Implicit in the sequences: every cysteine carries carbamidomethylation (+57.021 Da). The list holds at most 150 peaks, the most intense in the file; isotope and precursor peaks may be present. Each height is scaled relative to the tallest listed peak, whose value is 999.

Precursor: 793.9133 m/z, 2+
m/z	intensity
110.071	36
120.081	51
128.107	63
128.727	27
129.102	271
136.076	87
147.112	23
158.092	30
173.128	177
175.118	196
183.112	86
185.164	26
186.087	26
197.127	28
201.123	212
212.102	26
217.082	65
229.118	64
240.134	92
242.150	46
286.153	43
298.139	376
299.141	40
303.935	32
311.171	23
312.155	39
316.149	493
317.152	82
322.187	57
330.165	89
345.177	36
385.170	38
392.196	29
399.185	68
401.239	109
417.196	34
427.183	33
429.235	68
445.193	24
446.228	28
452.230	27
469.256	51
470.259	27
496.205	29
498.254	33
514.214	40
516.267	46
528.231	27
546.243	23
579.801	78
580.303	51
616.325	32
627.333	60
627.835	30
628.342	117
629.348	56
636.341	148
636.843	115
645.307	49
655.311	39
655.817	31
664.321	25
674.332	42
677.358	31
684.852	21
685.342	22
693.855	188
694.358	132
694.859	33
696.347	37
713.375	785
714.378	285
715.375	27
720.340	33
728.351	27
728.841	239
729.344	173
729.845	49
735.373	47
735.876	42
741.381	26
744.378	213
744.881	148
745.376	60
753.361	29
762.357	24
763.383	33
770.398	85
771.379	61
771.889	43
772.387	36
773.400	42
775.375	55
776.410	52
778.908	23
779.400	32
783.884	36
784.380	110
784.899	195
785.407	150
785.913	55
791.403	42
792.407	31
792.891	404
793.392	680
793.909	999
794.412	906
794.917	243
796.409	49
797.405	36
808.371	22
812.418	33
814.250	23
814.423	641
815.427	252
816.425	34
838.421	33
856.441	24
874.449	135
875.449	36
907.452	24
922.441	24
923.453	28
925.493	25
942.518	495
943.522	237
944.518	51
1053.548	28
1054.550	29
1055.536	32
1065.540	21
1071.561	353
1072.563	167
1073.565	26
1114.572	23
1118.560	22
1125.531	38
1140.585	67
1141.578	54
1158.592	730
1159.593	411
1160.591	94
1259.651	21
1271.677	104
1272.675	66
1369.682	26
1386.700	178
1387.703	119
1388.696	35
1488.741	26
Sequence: VTDLSEKTPFFFR, probability 99%
Modifications: none | Elemental formula: C75H111N17O21 | Theoretical neutral mass: 1585.8140 Da | Precursor mass error: -1.3 ppm | Backbone bonds with an ion: 12 of 12 | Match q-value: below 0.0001 | Measured neutral mass: 1585.812 Da | Order taken from the database: none
Annotated peaks:
imm(F)	120.081
y1-NH3	158.092
a2	173.128
y1	175.118
b2-H2O	183.112
b2	201.123
int(TD)	217.082
int(DL)	229.118
b3-H2O	298.139
b3-H2O isotope	299.141
int(TDL-H2O)	312.155
b3	316.149
b3 isotope	317.152
y2	322.187
int(TDL)	330.165
int(SEK)	345.177
int(PFF)	392.196
a4	401.239
int(TDLS)	417.196
b4	429.235
int(DLSE)	445.193
y3-NH3	452.230
y3	469.256
y3 isotope	470.259
b5-H2O	498.254
b5	516.267
y9^2+	579.801
y9^2+ isotope	580.303
y4	616.325
y10-H2O^2+	627.333
y10-H2O^2+ isotope	627.835
y10^2+	636.341
y10^2+ isotope	636.843
b6	645.307
y11-H2O^2+	684.852
y11-NH3^2+	685.342
y11^2+	693.855
y11^2+ isotope	694.358
y11^2+ 2nd isotope	694.859
y5-NH3	696.347
y5	713.375
y5 isotope	714.378
y5 2nd isotope	715.375
y12-H2O^2+	735.373
y12-H2O^2+ isotope	735.876
y12^2+	744.378
y12^2+ isotope	744.881
y12^2+ 2nd isotope	745.376
b7	773.400
p^2+	793.909
p^2+ isotope	794.412
p^2+ 2nd isotope	794.917
y6-H2O	796.409
y6-H2O isotope	797.405
y6	814.423
y6 isotope	815.427
y6 2nd isotope	816.425
b8-H2O	856.441
b8	874.449
b8 isotope	875.449
y7-NH3	925.493
y7	942.518
y7 isotope	943.522
y7 2nd isotope	944.518
y8-H2O	1053.548
y8-H2O isotope	1054.550
y8	1071.561
y8 isotope	1072.563
y8 2nd isotope	1073.565
y9-H2O	1140.585
y9	1158.592
y9 isotope	1159.593
y9 2nd isotope	1160.591
y10	1271.677
y10 isotope	1272.675
y11-NH3	1369.682
y11	1386.700
y11 isotope	1387.703
y11 2nd isotope	1388.696

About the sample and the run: The sample comes from Mus musculus. Proteolytic enzyme: trypsin. Instrument: Q Exactive HF, HCD.